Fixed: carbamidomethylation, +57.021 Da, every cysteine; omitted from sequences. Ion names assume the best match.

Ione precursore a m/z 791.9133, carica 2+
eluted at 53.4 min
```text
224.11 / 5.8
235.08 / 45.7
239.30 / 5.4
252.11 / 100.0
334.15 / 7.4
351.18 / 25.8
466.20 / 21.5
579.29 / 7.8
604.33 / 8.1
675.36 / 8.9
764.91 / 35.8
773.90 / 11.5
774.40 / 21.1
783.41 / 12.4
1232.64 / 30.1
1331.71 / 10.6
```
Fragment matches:
ion	m/z
a2	224.11
b2-NH3	235.08
b2	252.11
b3-NH3	334.15
b3	351.18
b4	466.20
b5	579.29
y5	604.33
y6	675.36
p-NH3(2+)	783.41
y11	1232.64
y12	1331.71
Top candidate: NHVDINKSATENLK
ID confidence: fairly high, 90%
Other candidates: none in contention
Chemical formula: C66H111N21O24
Calculated mass: 1581.8111 Da
Mass error: +0.6 ppm
Matched intensity: 79%
Backbone bonds with an ion: 6 of 13
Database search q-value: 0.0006
Neutral mass: 1581.812 Da
Stretches of unproven order: N1-H2, N6-S8, T10-K14

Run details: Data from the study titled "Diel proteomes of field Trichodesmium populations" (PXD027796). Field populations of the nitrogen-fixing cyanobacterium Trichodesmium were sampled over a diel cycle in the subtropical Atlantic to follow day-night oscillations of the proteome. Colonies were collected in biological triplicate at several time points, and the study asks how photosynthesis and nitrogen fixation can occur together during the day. Conditions of this sample: organism: Trichodesmium; material: colonies of mixed morphology; setting: open ocean surface, subtropical Atlantic; extract: SDS protein extract, tryptic digest. For digestion, trypsin was used. Data acquired on Q Exactive HF.